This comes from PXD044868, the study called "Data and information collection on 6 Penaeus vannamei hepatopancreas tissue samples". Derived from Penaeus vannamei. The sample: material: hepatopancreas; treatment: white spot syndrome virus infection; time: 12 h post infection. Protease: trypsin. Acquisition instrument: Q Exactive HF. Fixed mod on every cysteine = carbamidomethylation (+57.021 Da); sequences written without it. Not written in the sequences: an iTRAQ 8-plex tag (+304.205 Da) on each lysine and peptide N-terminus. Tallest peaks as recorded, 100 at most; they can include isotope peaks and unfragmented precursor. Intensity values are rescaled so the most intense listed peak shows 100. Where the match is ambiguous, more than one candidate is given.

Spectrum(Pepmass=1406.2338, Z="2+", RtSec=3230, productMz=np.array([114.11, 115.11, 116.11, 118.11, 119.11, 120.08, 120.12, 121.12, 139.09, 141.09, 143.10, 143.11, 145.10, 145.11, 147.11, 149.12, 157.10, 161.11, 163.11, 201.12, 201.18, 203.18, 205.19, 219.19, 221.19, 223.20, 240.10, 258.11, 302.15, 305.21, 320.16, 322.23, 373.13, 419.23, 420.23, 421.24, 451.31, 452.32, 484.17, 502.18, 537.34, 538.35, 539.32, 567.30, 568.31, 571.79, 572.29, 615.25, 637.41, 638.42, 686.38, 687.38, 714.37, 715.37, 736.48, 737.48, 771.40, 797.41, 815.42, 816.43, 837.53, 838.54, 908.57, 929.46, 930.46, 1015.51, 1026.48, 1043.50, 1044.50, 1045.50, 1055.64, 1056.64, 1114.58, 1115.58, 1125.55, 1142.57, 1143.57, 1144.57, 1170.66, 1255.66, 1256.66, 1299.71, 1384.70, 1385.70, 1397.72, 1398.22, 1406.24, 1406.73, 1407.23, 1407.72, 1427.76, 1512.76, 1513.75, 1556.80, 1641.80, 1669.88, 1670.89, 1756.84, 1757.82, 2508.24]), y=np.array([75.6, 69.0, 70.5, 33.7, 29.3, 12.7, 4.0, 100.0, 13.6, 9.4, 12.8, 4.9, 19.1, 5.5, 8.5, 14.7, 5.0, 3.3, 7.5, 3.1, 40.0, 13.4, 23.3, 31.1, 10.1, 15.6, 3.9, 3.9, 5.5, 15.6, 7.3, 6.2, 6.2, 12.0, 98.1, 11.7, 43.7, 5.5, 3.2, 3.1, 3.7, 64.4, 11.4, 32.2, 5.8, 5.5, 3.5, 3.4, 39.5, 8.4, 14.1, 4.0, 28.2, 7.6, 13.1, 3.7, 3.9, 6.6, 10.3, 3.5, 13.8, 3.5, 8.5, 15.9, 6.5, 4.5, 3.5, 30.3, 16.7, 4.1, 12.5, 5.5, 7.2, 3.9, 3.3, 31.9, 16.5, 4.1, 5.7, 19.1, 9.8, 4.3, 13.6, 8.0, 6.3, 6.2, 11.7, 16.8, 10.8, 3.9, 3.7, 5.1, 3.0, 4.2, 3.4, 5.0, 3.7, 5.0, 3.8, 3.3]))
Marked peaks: y1 +K at 451.31; y2 +S at 538.35; y3 +V at 637.41; y4 +V at 736.48; y5 +T at 837.53; y6 +A at 908.57; y7 +F at 1055.64; y8 +D at 1170.66; y9 +E at 1299.71; y10 +Q at 1427.76; y11 +E at 1556.80; y12 +L at 1669.88; b1 +D at 420.23; b2 +F at 567.30; b3 +F at 714.37; b4 +T at 815.42; b5 +N at 929.46; b6 +N at 1043.50; b7 +V at 1142.57; b8 +L at 1255.66; b9 +E at 1384.70; b10 +Q at 1512.76; b11 +E at 1641.80; b12 +D at 1756.84; y17-NH3^2 at 1114.58; b4-H2O at 797.41; b6-NH3 at 1026.48; b7-NH3 at 1125.55; a3 at 686.38; a6 at 1015.51; precursor-NH3^2 at 1397.72; precursor^2 at 1406.24; internal TV at 201.12; internal EQ-H2O at 240.10; internal EQ at 258.11; internal QED at 373.13; tag reporter at 114.11; tag reporter at 115.11; tag reporter at 116.11; tag reporter at 118.11; tag reporter at 119.11; tag reporter at 120.12; tag reporter at 121.12; b1 13C at 421.24; y1 13C at 452.32; b2 13C at 568.31; y3 13C at 638.42; a3 13C at 687.38; b3 13C at 715.37; y4 13C at 737.48; b4 13C at 816.43; b5 13C at 930.46; b6 13C at 1044.50; b6 13C2 at 1045.50; y7 13C at 1056.64; b7 13C at 1143.57; b7 13C2 at 1144.57; b8 13C at 1256.66; b9 13C at 1385.70; precursor-NH3^2 13C at 1398.22; precursor^2 13C at 1406.73; precursor^2 13C2 at 1407.23; precursor^2 13C3 at 1407.72; b10 13C at 1513.75; y12 13C at 1670.89
Peptide candidates:
1. DFFTNNVLEQEDFATVVSK (confidence 99%)
PTMs: only the fixed ones; Elemental formula: C113[13C]14H195N29[15N]2O40; Monoisotopic mass: 2810.4588 Da; Backbone bonds with an ion: 18 of 18; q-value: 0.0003; Source protein: Uncharacterized protein (C7M84_016166, A0A3R7QFI6); Species: Penaeus vannamei; Neutral mass: 2810.453 Da